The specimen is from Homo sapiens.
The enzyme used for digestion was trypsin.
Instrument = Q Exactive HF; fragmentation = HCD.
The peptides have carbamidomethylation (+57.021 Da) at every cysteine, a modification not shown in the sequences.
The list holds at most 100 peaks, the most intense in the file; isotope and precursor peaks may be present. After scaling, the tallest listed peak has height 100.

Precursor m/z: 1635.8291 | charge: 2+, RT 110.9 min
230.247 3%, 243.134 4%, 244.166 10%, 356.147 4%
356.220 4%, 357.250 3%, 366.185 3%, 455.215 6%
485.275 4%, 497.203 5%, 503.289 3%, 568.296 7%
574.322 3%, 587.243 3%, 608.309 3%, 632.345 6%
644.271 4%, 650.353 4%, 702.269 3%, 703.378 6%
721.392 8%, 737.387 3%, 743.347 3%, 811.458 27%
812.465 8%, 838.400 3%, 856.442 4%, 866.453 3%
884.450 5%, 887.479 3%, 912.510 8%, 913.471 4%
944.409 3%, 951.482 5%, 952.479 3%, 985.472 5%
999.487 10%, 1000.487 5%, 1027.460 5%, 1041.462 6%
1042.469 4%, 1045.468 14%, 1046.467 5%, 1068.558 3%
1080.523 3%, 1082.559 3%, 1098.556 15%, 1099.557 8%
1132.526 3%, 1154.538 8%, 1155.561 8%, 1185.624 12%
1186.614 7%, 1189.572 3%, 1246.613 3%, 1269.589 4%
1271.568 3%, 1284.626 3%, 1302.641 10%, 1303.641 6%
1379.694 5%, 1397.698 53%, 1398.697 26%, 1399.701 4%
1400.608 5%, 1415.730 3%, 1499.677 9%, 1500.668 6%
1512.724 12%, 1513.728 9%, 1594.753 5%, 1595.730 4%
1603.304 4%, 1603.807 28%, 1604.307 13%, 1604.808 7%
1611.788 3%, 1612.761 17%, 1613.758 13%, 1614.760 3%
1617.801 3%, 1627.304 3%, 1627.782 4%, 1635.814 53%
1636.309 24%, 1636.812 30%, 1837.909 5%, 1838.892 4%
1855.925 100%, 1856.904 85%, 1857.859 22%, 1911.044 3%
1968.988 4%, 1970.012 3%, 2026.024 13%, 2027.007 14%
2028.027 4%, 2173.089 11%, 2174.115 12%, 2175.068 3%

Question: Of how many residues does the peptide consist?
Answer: A total of 28 residues.

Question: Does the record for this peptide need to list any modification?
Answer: None to report.

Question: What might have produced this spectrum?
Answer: ELLFFAYDVFGIPFVDPDSWTPEEVIPK
Conf.: confident

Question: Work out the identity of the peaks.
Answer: 1855.925 is y16; 1397.698 is y12; 1635.814 is parent^2; 1636.812 is parent^2 iso2; 811.458 is y7; 1398.697 is y12 iso1; 1636.309 is parent^2 iso1; 1098.556 is b9; 2026.024 is y18; 1185.624 is y10; 1512.724 is y13; 999.487 is b8; 244.166 is y2; 1302.641 is b11; 1513.728 is y13 iso1; 812.465 is y7 iso1; 721.392 is b6; 912.510 is y8; 1099.557 is b9 iso1; 568.296 is int(PEEVI); 703.378 is b6-H2O; 1303.641 is b11 iso1; 455.215 is int(PEEV); 632.345 is b5-H2O; 1000.487 is b8 iso1; 1379.694 is y12-H2O; 884.450 is b7; 1594.753 is y14-NH3; 1837.909 is y16-H2O; 497.203 is int(FAYD); 356.220 is b3; 1399.701 is y12 iso2; 650.353 is b5; 485.275 is b4-H2O; 243.134 is b2; 356.147 is int(PEE); 1968.988 is y17; 1627.304 is parent-NH3^2; 1611.788 is y14; 357.250 is y3; 503.289 is b4; 1415.730 is b12; 366.185 is int(FFA); 1284.626 is b11-H2O; 866.453 is b7-H2O

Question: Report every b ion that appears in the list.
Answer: b2, b3, b4, b5, b6, b7, b8, b9, b11 and b12.

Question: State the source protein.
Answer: Prolyl 3-hydroxylase 1 (P3H1, Q32P28), residues 374 to 401.